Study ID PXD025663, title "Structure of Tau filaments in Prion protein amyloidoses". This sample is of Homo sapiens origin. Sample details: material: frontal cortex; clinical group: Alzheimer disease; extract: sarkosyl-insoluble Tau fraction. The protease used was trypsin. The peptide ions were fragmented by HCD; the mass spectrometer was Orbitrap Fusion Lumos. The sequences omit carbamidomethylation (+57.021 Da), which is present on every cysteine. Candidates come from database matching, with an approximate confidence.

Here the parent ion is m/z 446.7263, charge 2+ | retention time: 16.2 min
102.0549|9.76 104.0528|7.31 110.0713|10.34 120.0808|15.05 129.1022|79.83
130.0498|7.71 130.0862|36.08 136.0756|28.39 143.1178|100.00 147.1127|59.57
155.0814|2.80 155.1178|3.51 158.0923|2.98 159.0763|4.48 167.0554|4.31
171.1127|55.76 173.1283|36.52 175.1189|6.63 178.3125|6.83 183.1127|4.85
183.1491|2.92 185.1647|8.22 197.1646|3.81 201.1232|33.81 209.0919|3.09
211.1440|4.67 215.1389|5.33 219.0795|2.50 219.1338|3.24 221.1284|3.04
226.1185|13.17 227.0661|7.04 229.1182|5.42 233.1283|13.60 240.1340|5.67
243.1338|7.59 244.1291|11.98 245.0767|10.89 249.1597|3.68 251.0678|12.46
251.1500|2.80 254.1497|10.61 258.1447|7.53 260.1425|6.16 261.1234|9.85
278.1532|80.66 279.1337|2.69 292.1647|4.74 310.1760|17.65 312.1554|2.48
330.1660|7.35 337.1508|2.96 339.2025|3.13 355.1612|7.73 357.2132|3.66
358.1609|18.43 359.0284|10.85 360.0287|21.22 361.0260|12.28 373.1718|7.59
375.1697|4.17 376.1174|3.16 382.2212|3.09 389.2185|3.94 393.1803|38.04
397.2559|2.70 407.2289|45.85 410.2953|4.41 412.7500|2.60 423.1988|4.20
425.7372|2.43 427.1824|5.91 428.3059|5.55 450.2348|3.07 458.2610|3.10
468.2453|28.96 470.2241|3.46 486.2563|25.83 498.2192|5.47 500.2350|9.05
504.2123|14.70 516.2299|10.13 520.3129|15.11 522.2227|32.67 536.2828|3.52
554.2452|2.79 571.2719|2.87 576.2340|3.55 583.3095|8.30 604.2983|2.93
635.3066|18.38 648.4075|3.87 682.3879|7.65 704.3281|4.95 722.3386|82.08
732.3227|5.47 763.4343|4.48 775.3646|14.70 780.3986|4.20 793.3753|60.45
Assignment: VASLEDMK 99%
Mods: none | Elemental formula: C37H65N9O14S | Calculated monoisotopic mass: 891.4372 Da | From protein: Microtubule-associated protein 2 (MAP2, P11137) | Location: 231-238 | Neutral mass: 891.438 Da | Order not fixed by the main ion series: none
Assignments:
147.1127 → y1
278.1532 → y2
393.1803 → y3
522.2227 → y4
635.3066 → y5
722.3386 → y6
793.3753 → y7
171.1127 → b2
258.1447 → b3
129.1022 → y1-H2O
130.0862 → y1-NH3
260.1425 → y2-H2O
261.1234 → y2-NH3
375.1697 → y3-H2O
504.2123 → y4-H2O
704.3281 → y6-H2O
775.3646 → y7-H2O
240.1340 → b3-H2O
143.1178 → a2
159.0763 → int. AS
173.1283 → int. SL-CO
183.1127 → int. SL-H2O
201.1232 → int. SL
215.1389 → int. LE-CO
227.0661 → int. ED-H2O
243.1338 → int. LE
245.0767 → int. ED
312.1554 → int. SLE-H2O
330.1660 → int. SLE
358.1609 → int. LED
376.1174 → int. EDM
102.0549 → imm(E)
104.0528 → imm(M)